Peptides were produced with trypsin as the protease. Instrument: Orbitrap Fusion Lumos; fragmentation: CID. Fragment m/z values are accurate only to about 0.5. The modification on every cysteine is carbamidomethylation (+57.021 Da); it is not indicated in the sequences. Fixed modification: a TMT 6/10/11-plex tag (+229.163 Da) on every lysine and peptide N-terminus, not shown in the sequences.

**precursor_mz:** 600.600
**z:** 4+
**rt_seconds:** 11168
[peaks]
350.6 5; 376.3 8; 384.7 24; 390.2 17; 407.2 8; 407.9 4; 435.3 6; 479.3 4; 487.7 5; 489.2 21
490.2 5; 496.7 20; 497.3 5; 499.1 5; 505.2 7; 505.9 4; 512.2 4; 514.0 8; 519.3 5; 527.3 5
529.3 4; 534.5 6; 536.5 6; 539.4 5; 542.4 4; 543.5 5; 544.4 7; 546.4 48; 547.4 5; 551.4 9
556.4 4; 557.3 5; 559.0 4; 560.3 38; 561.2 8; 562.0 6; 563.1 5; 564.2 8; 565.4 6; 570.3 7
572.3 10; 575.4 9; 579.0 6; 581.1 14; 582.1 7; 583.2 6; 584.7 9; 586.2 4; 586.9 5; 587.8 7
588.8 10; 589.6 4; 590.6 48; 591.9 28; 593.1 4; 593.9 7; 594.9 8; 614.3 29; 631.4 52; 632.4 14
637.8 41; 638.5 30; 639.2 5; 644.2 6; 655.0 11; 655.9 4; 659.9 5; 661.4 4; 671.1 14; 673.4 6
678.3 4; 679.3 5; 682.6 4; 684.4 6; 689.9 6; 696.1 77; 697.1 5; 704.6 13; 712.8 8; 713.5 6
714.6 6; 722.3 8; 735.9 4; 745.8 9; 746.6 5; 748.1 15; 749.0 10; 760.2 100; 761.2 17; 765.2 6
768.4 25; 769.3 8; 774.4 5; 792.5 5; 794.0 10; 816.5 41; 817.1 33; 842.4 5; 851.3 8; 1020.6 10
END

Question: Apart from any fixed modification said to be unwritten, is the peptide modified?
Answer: None.

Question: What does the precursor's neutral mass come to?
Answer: The neutral mass is 2398.371 Da, from (m/z − 1.00728) × 4.

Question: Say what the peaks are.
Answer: 390.2 -> y4; 560.3 -> y6; 631.4 -> y7; 768.4 -> y8; 384.7 -> y8++; 505.2 -> y10++; 655.0 -> y13++; 794.0 -> y15++; 546.4 -> b5++; 638.5 -> b7++; 696.1 -> b8++; 760.2 -> b9++; 816.5 -> b10++; 590.6 -> b11+++; 637.8 -> b13+++; 671.1 -> b14+++; 489.2 -> y5 or b4++; 614.3 -> b12+++ or y7-NH3; 561.2 -> y6 13C; 632.4 -> y7 13C; 769.3 -> y8 13C

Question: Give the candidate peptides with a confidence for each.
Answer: KLLYDLADQLHAAVGASR (firm)

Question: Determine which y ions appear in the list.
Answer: y4, y6, y7, y8, y10, y13 and y15.

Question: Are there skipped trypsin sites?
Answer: n = 1; after K1.

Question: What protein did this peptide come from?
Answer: Electron transfer flavoprotein subunit alpha, mitochondrial (Etfa, P13803), residues 232 to 249.

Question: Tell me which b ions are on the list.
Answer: b5, b7, b8, b9, b10, b11, b13 and b14.